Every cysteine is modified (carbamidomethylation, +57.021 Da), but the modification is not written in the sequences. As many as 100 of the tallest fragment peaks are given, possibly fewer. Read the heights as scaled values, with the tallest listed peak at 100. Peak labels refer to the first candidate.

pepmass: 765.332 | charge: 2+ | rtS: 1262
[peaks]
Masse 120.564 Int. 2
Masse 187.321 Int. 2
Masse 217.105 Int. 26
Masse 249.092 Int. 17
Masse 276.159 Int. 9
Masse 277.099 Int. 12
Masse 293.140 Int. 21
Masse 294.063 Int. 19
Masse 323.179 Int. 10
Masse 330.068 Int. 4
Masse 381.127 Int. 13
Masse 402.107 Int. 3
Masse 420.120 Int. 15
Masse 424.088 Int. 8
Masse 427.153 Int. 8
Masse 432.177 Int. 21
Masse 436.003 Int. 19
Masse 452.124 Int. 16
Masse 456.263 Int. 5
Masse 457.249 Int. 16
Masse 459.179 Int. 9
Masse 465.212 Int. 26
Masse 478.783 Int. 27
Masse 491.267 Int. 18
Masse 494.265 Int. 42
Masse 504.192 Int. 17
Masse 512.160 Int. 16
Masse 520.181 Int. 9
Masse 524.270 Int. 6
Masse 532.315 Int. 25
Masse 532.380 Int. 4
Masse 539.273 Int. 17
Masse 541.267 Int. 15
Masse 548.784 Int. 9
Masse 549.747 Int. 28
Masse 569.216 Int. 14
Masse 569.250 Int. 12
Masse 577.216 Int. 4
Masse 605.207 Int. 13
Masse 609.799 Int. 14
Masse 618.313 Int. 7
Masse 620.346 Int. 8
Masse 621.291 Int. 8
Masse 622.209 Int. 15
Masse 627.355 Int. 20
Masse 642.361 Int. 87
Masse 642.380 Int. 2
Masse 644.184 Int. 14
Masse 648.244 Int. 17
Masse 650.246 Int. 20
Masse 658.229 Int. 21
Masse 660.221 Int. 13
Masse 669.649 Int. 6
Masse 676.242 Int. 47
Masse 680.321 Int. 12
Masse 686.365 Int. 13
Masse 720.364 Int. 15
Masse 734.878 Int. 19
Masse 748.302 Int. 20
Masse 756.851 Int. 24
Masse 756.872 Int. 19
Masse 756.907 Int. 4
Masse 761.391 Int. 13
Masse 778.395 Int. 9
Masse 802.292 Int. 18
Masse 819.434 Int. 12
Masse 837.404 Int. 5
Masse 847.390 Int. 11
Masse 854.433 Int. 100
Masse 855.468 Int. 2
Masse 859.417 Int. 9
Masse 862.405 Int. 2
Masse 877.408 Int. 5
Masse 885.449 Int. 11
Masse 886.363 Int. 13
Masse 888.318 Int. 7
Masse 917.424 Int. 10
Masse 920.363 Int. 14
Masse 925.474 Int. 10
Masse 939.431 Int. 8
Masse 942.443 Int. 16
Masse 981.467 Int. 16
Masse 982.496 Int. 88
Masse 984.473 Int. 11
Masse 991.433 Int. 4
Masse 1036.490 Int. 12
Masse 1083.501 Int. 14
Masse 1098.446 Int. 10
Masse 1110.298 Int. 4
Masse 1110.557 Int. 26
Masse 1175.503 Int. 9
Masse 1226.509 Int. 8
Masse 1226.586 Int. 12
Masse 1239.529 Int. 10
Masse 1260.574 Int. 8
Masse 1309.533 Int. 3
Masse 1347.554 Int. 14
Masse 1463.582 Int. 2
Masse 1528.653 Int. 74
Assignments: y5 642.361, y7 +PD 854.433, y8 +A 925.474, y9 +G 982.496, y11 +GA 1110.557, b4 420.120, b7 +GAG 605.207, b8 +A 676.242, b10 +PD 888.318, b12 +PL 1098.446, b13 +Q 1226.509, y7-NH3 837.404, y10-NH3 1036.490, b4-H2O 402.107, b8-H2O 658.229, a3 277.099, a8 648.244
Peptide call: SGCN(+0.98)GAGAPDPLQER - 0.98
Formula: C60H96N20O25S; Theoretical neutral mass: 1528.6576 Da; Cleavages seen: 7 of 14; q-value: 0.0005; Taxon: Chlamydomonas reinhardtii; Stretches of unproven order: S1-N4, G5-A6, P9-D10, P11-L12, E14-R15

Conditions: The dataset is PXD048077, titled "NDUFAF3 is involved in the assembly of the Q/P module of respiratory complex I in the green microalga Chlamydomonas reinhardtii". The analysed material came from Chlamydomonas reinhardtii. Sample details: material: purified mitochondria; extract: immunoprecipitation eluate. Peptides were generated by digestion with trypsin. Instrument: Q Exactive.